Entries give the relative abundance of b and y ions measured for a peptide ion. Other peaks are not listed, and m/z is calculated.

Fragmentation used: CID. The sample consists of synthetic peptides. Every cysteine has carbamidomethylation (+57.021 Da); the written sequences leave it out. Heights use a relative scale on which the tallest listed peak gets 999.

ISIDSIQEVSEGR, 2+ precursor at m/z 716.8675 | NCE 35
- (201.123, 2) = b2
- (232.140, 133) = y2
- (314.207, 13) = b3
- (338.667, 4) = y6(2+)
- (361.183, 185) = y3
- (429.234, 148) = b4
- (448.215, 970) = y4
- (502.754, 17) = y9(2+)
- (516.266, 69) = b5
- (547.283, 365) = y5
- (560.267, 16) = y10(2+)
- (616.810, 483) = y11(2+)
- (629.350, 109) = b6
- (660.326, 109) = y12(2+)
- (676.326, 513) = y6
- (757.409, 117) = b7
- (804.385, 999) = y7
- (886.452, 106) = b8
- (917.469, 245) = y8
- (985.520, 209) = b9
- (1004.501, 438) = y9
- (1072.552, 48) = b10
- (1119.528, 453) = y10
- (1201.595, 81) = b11
- (1232.612, 110) = y11
- (1258.616, 30) = b12
- (1319.644, 40) = y12

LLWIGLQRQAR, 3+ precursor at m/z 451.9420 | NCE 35
- (175.119, 6) = y1
- (227.175, 163) = b2
- (246.156, 4) = y2
- (265.662, 4) = y4(2+)
- (329.691, 8) = y5(2+)
- (374.215, 16) = y3
- (386.233, 39) = y6(2+)
- (413.255, 46) = b3
- (414.744, 144) = y7(2+)
- (471.286, 183) = y8(2+)
- (526.339, 33) = b4
- (530.316, 9) = y4
- (564.325, 999) = y9(2+)
- (583.360, 9) = b5
- (590.353, 10) = b10(2+)
- (620.867, 87) = y10(2+)
- (658.374, 36) = y5
- (696.444, 2) = b6
- (771.458, 4) = y6
- (824.503, 1) = b7

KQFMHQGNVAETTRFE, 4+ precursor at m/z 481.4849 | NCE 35
- (148.060, 66) = y1
- (224.781, 10) = b5(3+)
- (226.119, 13) = y3(2+)
- (257.161, 5) = b2
- (268.138, 12) = b4(2+)
- (286.474, 14) = b7(3+)
- (295.129, 63) = y2
- (324.489, 13) = b8(3+)
- (327.166, 117) = y5(2+)
- (336.668, 76) = b5(2+)
- (357.512, 61) = b9(3+)
- (381.191, 635) = b10(3+)
- (391.688, 68) = y6(2+)
- (400.697, 84) = b6(2+)
- (404.229, 15) = b3
- (424.205, 274) = b11(3+)
- (427.206, 38) = y7(2+)
- (429.208, 36) = b7(2+)
- (451.230, 102) = y3
- (457.887, 253) = b12(3+)
- (476.740, 7) = y8(2+)
- (486.229, 328) = b8(2+)
- (491.570, 32) = b13(3+)
- (507.237, 16) = y13(3+)
- (533.762, 17) = y9(2+)
- (535.270, 20) = b4
- (535.764, 999) = b9(2+)
- (543.604, 222) = b14(3+)
- (552.278, 119) = y4
- (556.260, 44) = y14(3+)
- (562.273, 20) = y10(2+)
- (571.282, 530) = b10(2+)
- (592.626, 298) = b15(3+)
- (626.302, 20) = y11(2+)
- (635.803, 323) = b11(2+)
- (653.325, 221) = y5
- (672.329, 51) = b5
- (686.327, 44) = b12(2+)
- (760.352, 6) = y13(2+)
- (782.368, 220) = y6
- (800.387, 5) = b6
- (853.405, 4) = y7
- (857.409, 3) = b7
- (971.452, 1) = b8

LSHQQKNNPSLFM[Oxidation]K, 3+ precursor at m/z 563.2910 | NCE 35
- (201.123, 28) = b2
- (277.654, 13) = y4(2+)
- (294.148, 54) = y2
- (321.170, 20) = y5(2+)
- (338.182, 135) = b3
- (361.701, 91) = b6(2+)
- (369.696, 502) = y6(2+)
- (418.722, 165) = b7(2+)
- (426.718, 29) = y7(2+)
- (441.217, 166) = y3
- (466.241, 157) = b4
- (475.744, 689) = b8(2+)
- (483.739, 63) = y8(2+)
- (524.270, 159) = b9(2+)
- (547.787, 125) = y9(2+)
- (554.301, 377) = y4
- (567.786, 7) = b10(2+)
- (594.299, 127) = b5
- (611.816, 158) = y10(2+)
- (624.328, 99) = b11(2+)
- (641.333, 181) = y5
- (675.845, 223) = y11(2+)
- (722.394, 142) = b6
- (738.385, 999) = y6
- (744.375, 374) = y12(2+)
- (771.380, 127) = b13(2+)
- (787.891, 63) = y13(2+)
- (836.437, 40) = b7
- (852.428, 103) = y7
- (950.480, 114) = b8
- (966.471, 41) = y8
- (1094.566, 4) = y9
- (1222.625, 8) = y10

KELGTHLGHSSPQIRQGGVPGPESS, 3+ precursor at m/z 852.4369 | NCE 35
- (258.145, 1) = b2
- (265.153, 1) = b5(2+)
- (322.124, 2) = y3
- (371.229, 5) = b3
- (390.224, 1) = b7(2+)
- (419.177, 20) = y4
- (428.250, 2) = b4
- (476.199, 8) = y5
- (487.264, 5) = b9(2+)
- (529.298, 2) = b5
- (530.780, 4) = b10(2+)
- (535.765, 1) = y11(2+)
- (573.251, 327) = y6
- (574.296, 96) = b11(2+)
- (592.307, 2) = y12(2+)
- (622.823, 4) = b12(2+)
- (656.336, 3) = y13(2+)
- (666.357, 10) = b6
- (672.320, 9) = y7
- (686.852, 11) = b13(2+)
- (704.863, 18) = y14(2+)
- (729.341, 13) = y8
- (743.394, 17) = b14(2+)
- (748.379, 8) = y15(2+)
- (779.441, 26) = b7
- (786.363, 13) = y9
- (791.895, 27) = y16(2+)
- (821.445, 27) = b15(2+)
- (836.462, 17) = b8
- (860.424, 1) = y17(2+)
- (885.474, 13) = b16(2+)
- (888.935, 10) = y18(2+)
- (913.985, 13) = b17(2+)
- (914.421, 13) = y10
- (942.495, 24) = b18(2+)
- (945.477, 6) = y19(2+)
- (973.521, 18) = b9
- (992.030, 999) = b19(2+)
- (1014.006, 5) = y20(2+)
- (1040.556, 22) = b20(2+)
- (1060.553, 8) = b10
- (1064.530, 1) = y21(2+)
- (1069.067, 69) = b21(2+)
- (1070.522, 35) = y11
- (1093.041, 8) = y22(2+)
- (1117.593, 2) = b22(2+)
- (1147.585, 7) = b11
- (1149.583, 28) = y23(2+)
- (1182.114, 19) = b23(2+)
- (1214.104, 35) = y24(2+)
- (1225.630, 2) = b24(2+)
- (1244.638, 1) = b12
- (1311.665, 1) = y13
- (1372.697, 2) = b13
- (1408.718, 5) = y14
- (1485.781, 1) = b14
- (1495.750, 2) = y15
- (1582.782, 2) = y16
- (1641.882, 1) = b15
- (1719.841, 1) = y17
- (1776.862, 1) = y18
- (1983.052, 1) = b19

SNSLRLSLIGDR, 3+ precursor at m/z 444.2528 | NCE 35
- (174.087, 3) = y3(2+)
- (175.119, 44) = y1
- (202.082, 147) = b2
- (230.629, 122) = y4(2+)
- (279.653, 6) = b5(2+)
- (287.171, 59) = y5(2+)
- (289.114, 23) = b3
- (290.146, 28) = y2
- (330.687, 37) = y6(2+)
- (336.195, 19) = b6(2+)
- (347.167, 694) = y3
- (379.711, 94) = b7(2+)
- (387.229, 29) = y7(2+)
- (402.198, 21) = b4
- (436.253, 255) = b8(2+)
- (460.251, 463) = y4
- (465.280, 98) = y8(2+)
- (492.795, 482) = b9(2+)
- (521.822, 227) = y9(2+)
- (558.299, 23) = b5
- (565.338, 999) = y10(2+)
- (573.336, 151) = y5
- (578.820, 22) = b11(2+)
- (622.359, 22) = y11(2+)
- (660.367, 31) = y6
- (671.383, 20) = b6
- (758.416, 43) = b7
- (773.452, 10) = y7
- (871.500, 107) = b8
- (929.553, 1) = y8

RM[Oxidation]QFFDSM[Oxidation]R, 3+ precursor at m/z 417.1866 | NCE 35
- (161.581, 1) = y2(2+)
- (175.119, 17) = y1
- (205.097, 18) = y3(2+)
- (216.605, 30) = b3(2+)
- (262.610, 166) = y4(2+)
- (290.139, 391) = b4(2+)
- (304.144, 19) = b2
- (322.154, 27) = y2
- (336.145, 159) = y5(2+)
- (363.673, 730) = b5(2+)
- (409.186, 248) = y3
- (432.202, 259) = b3
- (464.703, 43) = b7(2+)
- (473.708, 6) = y7(2+)
- (524.213, 999) = y4
- (538.220, 17) = b8(2+)
- (547.226, 6) = y8(2+)
- (579.271, 540) = b4
- (671.282, 274) = y5
- (726.339, 54) = b5
- (818.350, 6) = y6
- (841.366, 9) = b6

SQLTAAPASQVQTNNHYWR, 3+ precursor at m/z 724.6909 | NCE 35
- (216.098, 59) = b2
- (329.182, 73) = b3
- (331.164, 2) = y4(2+)
- (361.198, 5) = y2
- (388.185, 3) = y5(2+)
- (430.230, 39) = b4
- (445.207, 3) = y6(2+)
- (495.731, 6) = y7(2+)
- (501.267, 42) = b5
- (524.262, 6) = y3
- (559.760, 2) = y8(2+)
- (572.304, 84) = b6
- (609.294, 7) = y9(2+)
- (661.320, 8) = y4
- (669.357, 4) = b7
- (673.323, 11) = y10(2+)
- (716.839, 13) = y11(2+)
- (740.394, 3) = b8
- (752.358, 6) = y12(2+)
- (775.363, 3) = y5
- (800.884, 371) = y13(2+)
- (824.906, 1) = b16(2+)
- (836.403, 515) = y14(2+)
- (871.922, 447) = y15(2+)
- (889.406, 5) = y6
- (955.484, 2) = b10
- (978.987, 999) = y17(2+)
- (990.454, 8) = y7
- (999.477, 2) = b18(2+)
- (1054.553, 2) = b11
- (1118.513, 6) = y8
- (1182.611, 1) = b12
- (1217.581, 2) = y9
- (1283.659, 1) = b13
- (1397.702, 1) = b14
- (1432.672, 1) = y11
- (1503.709, 1) = y12
- (1511.745, 1) = b15
- (1600.761, 1) = y13
- (1671.799, 1) = y14

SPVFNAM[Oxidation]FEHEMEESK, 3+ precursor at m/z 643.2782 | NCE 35
- (185.092, 12) = b2
- (234.145, 83) = y2
- (246.619, 5) = y4(2+)
- (284.160, 92) = b3
- (312.139, 6) = y5(2+)
- (363.187, 21) = y3
- (431.229, 57) = b4
- (445.190, 34) = y7(2+)
- (492.230, 22) = y4
- (545.272, 30) = b5
- (583.245, 80) = y9(2+)
- (588.761, 75) = b10(2+)
- (616.309, 103) = b6
- (623.271, 82) = y5
- (653.282, 54) = b11(2+)
- (656.763, 71) = y10(2+)
- (692.281, 201) = y11(2+)
- (749.303, 451) = y12(2+)
- (752.313, 48) = y6
- (763.344, 9) = b7
- (783.324, 66) = b13(2+)
- (822.837, 899) = y13(2+)
- (847.845, 149) = b14(2+)
- (872.371, 999) = y14(2+)
- (889.372, 69) = y7
- (891.361, 58) = b15(2+)
- (910.413, 12) = b8
- (920.898, 163) = y15(2+)
- (1018.415, 33) = y8
- (1039.455, 9) = b9
- (1165.483, 17) = y9
- (1176.514, 7) = b10
- (1305.557, 4) = b11
- (1312.518, 6) = y10
- (1436.597, 2) = b12

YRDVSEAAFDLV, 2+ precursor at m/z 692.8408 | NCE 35
- (231.170, 41) = y2
- (320.172, 5) = b2
- (346.197, 19) = y3
- (411.193, 38) = b7(2+)
- (435.199, 6) = b3
- (493.266, 84) = y4
- (520.246, 31) = b9(2+)
- (534.267, 82) = b4
- (564.303, 51) = y5
- (577.759, 405) = b10(2+)
- (611.309, 102) = y11(2+)
- (621.299, 166) = b5
- (634.301, 999) = b11(2+)
- (750.342, 44) = b6
- (764.383, 14) = y7
- (821.379, 65) = b7
- (851.415, 19) = y8
- (892.416, 124) = b8
- (950.483, 4) = y9
- (1039.484, 137) = b9
- (1065.510, 8) = y10
- (1154.511, 139) = b10
- (1221.611, 1) = y11
- (1267.595, 15) = b11

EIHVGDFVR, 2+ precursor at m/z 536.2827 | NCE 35
- (175.119, 28) = y1
- (240.134, 1) = b4(2+)
- (243.134, 9) = b2
- (274.187, 9) = y2
- (297.156, 2) = y5(2+)
- (326.158, 2) = b6(2+)
- (380.193, 195) = b3
- (415.219, 999) = y7(2+)
- (421.256, 180) = y3
- (449.227, 4) = b8(2+)
- (471.761, 195) = y8(2+)
- (479.261, 167) = b4
- (593.304, 616) = y5
- (651.310, 60) = b6
- (692.373, 354) = y6
- (798.378, 8) = b7
- (829.432, 110) = y7
- (897.446, 21) = b8
- (942.516, 1) = y8

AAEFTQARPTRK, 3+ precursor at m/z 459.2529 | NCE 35
- (143.081, 689) = b2
- (147.113, 12) = y1
- (152.111, 2) = y2(2+)
- (202.634, 10) = y3(2+)
- (251.161, 40) = y4(2+)
- (272.124, 441) = b3
- (303.214, 9) = y2
- (364.730, 376) = y6(2+)
- (404.262, 15) = y3
- (419.193, 254) = b4
- (428.759, 509) = y7(2+)
- (438.222, 699) = b8(2+)
- (486.749, 9) = b9(2+)
- (501.314, 539) = y4
- (520.240, 999) = b5
- (537.272, 18) = b10(2+)
- (648.299, 71) = b6
- (652.857, 747) = y11(2+)
- (719.336, 26) = b7
- (728.453, 14) = y6
- (875.437, 6) = b8
- (957.559, 1) = y8
- (972.490, 1) = b9

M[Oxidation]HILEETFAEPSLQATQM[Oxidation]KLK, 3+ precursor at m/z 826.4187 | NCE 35
- (256.138, 3) = b4(2+)
- (260.197, 21) = y2
- (268.167, 5) = y4(2+)
- (285.102, 81) = b2
- (332.197, 3) = y5(2+)
- (385.181, 6) = b6(2+)
- (388.292, 22) = y3
- (398.186, 185) = b3
- (418.239, 25) = y7(2+)
- (435.705, 18) = b7(2+)
- (482.268, 39) = y8(2+)
- (509.239, 28) = b8(2+)
- (511.270, 74) = b4
- (535.327, 49) = y4
- (538.810, 23) = y9(2+)
- (582.326, 28) = y10(2+)
- (609.279, 38) = b10(2+)
- (630.853, 350) = y11(2+)
- (640.312, 96) = b5
- (663.386, 47) = y5
- (695.374, 111) = y12(2+)
- (701.321, 26) = b12(2+)
- (730.893, 75) = y13(2+)
- (757.863, 48) = b13(2+)
- (764.433, 111) = y6
- (769.355, 100) = b6
- (804.427, 292) = y14(2+)
- (835.471, 63) = y7
- (854.951, 106) = y15(2+)
- (857.411, 20) = b15(2+)
- (870.403, 51) = b7
- (919.472, 189) = y16(2+)
- (963.529, 48) = y8
- (983.993, 216) = y17(2+)
- (1017.471, 54) = b8
- (1040.535, 999) = y18(2+)
- (1045.482, 23) = b18(2+)
- (1076.613, 24) = y9
- (1088.508, 133) = b9
- (1097.077, 394) = y19(2+)
- (1109.530, 53) = b19(2+)
- (1163.645, 26) = y10
- (1165.607, 128) = y20(2+)
- (1166.072, 128) = b20(2+)
- (1217.551, 199) = b10
- (1260.698, 214) = y11
- (1314.604, 12) = b11
- (1389.741, 31) = y12
- (1401.635, 8) = b12
- (1460.778, 23) = y13
- (1514.720, 7) = b13
- (1607.846, 8) = y14
- (1642.778, 3) = b14
- (1708.894, 2) = y15

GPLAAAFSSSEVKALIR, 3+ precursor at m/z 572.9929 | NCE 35
- (155.081, 1) = b2
- (175.119, 5) = y1
- (201.147, 1) = y3(2+)
- (268.166, 82) = b3
- (288.203, 6) = y2
- (300.713, 10) = y5(2+)
- (339.203, 129) = b4
- (350.247, 21) = y6(2+)
- (401.287, 8) = y3
- (410.240, 155) = b5
- (414.769, 18) = y7(2+)
- (458.285, 35) = y8(2+)
- (472.324, 29) = y4
- (481.277, 140) = b6
- (501.801, 91) = y9(2+)
- (545.317, 203) = y10(2+)
- (600.419, 16) = y5
- (618.851, 362) = y11(2+)
- (623.327, 1) = b13(2+)
- (628.345, 47) = b7
- (654.370, 449) = y12(2+)
- (658.846, 8) = b14(2+)
- (689.888, 684) = y13(2+)
- (699.488, 9) = y6
- (715.377, 19) = b8
- (715.388, 19) = b15(2+)
- (725.407, 999) = y14(2+)
- (771.930, 2) = b16(2+)
- (781.949, 400) = y15(2+)
- (802.409, 7) = b9
- (828.530, 4) = y7
- (830.475, 1) = y16(2+)
- (889.441, 3) = b10
- (915.562, 4) = y8
- (1002.594, 2) = y9
- (1018.484, 6) = b11
- (1089.626, 3) = y10
- (1117.552, 5) = b12
- (1236.695, 1) = y11
- (1307.732, 1) = y12
- (1316.684, 1) = b14